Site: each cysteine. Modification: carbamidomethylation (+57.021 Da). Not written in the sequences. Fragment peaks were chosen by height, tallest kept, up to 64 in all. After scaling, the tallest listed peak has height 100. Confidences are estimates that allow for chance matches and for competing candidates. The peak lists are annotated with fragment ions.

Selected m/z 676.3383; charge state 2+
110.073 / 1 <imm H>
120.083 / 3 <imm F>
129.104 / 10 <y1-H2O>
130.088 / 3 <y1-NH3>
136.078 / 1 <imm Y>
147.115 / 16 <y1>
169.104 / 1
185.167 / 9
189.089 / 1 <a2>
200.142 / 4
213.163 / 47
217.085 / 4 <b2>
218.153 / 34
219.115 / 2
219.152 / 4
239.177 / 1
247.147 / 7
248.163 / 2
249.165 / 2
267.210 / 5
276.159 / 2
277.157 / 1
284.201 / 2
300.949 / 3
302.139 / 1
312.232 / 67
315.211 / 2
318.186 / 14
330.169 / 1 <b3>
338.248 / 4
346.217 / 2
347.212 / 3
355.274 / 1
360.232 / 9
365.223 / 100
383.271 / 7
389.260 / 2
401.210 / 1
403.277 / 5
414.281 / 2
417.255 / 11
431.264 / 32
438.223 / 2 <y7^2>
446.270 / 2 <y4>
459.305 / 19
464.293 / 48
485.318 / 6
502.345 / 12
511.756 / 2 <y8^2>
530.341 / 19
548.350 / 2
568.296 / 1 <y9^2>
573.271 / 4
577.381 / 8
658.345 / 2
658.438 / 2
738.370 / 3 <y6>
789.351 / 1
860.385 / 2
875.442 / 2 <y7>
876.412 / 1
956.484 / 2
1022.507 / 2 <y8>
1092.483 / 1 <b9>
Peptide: SEIFHYEEGIK
Conf.: fairly confident, 90%
PTMs: none; Formula: C62H90N14O20; Calculated monoisotopic mass: 1350.6456 Da; Error: +12.2 ppm; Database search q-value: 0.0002; Protein: DNA topoisomerase 4 subunit B (parE, A0AAW9K0Z8); Observed mass: 1350.662 Da
Looks chimeric with: LGEKENADVLVATDPDADR, charge 3, m/z 676.68; its peaks: 573.271 is y5; 789.351 is y7; 860.385 is y8; 956.484 is b9

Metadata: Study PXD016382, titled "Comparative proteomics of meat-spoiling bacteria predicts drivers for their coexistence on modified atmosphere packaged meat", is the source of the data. Experimental condition: material: bacterial cells; medium: meat simulation medium; time: exponential growth phase. Digestion: trypsin. The spectra come from Q Exactive HF-X, and fragmentation was by HCD.